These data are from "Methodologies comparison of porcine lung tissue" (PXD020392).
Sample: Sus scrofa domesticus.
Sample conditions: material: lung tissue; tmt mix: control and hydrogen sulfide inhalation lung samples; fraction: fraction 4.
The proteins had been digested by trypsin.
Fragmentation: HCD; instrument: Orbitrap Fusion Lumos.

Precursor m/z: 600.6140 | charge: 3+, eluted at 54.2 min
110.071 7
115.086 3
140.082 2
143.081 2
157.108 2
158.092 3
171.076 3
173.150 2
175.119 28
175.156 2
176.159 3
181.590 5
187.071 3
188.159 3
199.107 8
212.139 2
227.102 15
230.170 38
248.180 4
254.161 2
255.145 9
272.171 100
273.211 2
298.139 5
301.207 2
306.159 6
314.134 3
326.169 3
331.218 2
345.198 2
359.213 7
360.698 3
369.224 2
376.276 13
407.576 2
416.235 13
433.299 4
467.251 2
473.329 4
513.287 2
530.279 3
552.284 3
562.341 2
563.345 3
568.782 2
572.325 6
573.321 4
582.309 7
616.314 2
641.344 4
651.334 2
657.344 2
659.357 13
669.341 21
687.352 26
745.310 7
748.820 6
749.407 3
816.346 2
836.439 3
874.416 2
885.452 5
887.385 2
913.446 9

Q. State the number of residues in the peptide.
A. Residues: 16.

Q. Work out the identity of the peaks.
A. y1 +R (175.119), y2 +P (272.171), y7 (745.310), y8 +A (816.346), y9 +A (887.385), b1 +[TMT6plex]-E (359.213), b2 +G (416.235), b3 +P (513.287), b5 +SS (687.352), b7 +PE (913.446), y1-H2O (157.108), y1-NH3 (158.092), y2-H2O (254.161), y2-NH3 (255.145), b4-H2O (582.309), b5-H2O (669.341), a1 (331.218), a5 (659.357), a7 (885.452), internal AA-CO (115.086), internal AA (143.081), internal GE (187.071), internal PE-CO (199.107), internal PE (227.102), internal PEA (298.139), internal SPE (314.134), cleaved tag (230.170)

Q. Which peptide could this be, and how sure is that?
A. [TMT6plex]-EGPSSPEAAGGEDDPR (0.99)

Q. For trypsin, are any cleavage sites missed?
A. No missed cleavages.

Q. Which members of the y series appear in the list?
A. y1, y2, y7, y8 and y9.

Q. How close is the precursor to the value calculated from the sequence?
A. Taking 600.6130 as the calculated m/z, the error equals +1.6 ppm.

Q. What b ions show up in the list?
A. b1, b2, b3, b5 and b7.